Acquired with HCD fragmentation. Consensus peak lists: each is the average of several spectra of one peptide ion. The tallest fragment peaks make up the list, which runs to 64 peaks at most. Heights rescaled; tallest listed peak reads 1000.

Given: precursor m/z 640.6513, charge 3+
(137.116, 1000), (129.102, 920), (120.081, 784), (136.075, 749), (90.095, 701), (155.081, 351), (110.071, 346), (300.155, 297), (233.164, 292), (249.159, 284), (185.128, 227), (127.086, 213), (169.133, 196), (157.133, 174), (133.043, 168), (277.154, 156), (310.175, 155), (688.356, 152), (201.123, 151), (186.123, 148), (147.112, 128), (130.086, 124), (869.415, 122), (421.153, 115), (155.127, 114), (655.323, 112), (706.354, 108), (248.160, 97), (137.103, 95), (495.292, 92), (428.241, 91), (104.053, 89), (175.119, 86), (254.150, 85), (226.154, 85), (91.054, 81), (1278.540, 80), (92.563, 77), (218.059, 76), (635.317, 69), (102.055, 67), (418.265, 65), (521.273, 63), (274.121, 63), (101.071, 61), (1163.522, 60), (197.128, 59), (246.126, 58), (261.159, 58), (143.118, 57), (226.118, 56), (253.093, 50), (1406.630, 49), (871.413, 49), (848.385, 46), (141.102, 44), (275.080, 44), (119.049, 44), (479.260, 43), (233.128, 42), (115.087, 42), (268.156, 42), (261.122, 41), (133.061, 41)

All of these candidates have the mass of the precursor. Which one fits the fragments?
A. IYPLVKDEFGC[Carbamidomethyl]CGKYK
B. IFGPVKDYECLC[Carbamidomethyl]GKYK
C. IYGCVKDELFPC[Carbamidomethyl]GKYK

IFGPVKDYECLC[Carbamidomethyl]GKYK, listed as B. b and y ions matched in the spectrum: 4 for A, 9 for B and 5 for C.

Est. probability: 99%
Interpreted peaks: y1 at 147.112 | y2 at 310.175 | y4 at 495.292 | y5 at 655.323 | y7 at 871.413 | y9 at 1163.522 | y10 at 1278.540 | y11 at 1406.630 | b2 at 261.159 | y1-H2O at 129.102 | y1-NH3 at 130.086 | a2 at 233.164 | internal-GPV at 254.150 | immonium E at 102.055 | immonium F at 120.081 | immonium C(cam) at 133.043 | immonium Y at 136.075